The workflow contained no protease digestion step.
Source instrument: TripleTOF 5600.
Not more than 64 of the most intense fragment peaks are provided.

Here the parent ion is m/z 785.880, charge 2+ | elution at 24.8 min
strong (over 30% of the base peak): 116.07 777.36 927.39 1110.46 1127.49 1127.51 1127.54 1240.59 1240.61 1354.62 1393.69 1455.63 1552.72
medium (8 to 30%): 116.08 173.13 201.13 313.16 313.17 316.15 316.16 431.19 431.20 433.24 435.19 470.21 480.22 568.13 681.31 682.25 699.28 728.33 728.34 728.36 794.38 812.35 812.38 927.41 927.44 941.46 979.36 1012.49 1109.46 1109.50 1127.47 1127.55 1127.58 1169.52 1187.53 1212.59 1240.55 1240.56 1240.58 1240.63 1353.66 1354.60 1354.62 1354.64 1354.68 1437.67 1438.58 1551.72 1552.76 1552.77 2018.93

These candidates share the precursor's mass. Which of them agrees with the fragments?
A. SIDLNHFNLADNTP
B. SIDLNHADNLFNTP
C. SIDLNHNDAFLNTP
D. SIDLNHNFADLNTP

Option D. b and y ions with a match: 7 for A, 6 for B, 8 for C and 10 for D.

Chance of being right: 99%
Assignments:
* 116.07 = y(1)
* 173.13 = a(2)
* 201.13 = b(2)
* 316.15 = b(3)
* 480.22 = internal-DLNH
* 728.34 = b(13)(2+)
* 777.36 = parent-NH3(2+)
* 794.38 = b(7)
* 941.46 = b(8)
* 1012.49 = b(9)
* 1109.50 = b(10)-H2O
* 1127.51 = b(10)
* 1240.59 = b(11)
* 1354.64 = b(12)
* 1437.67 = b(13)-H2O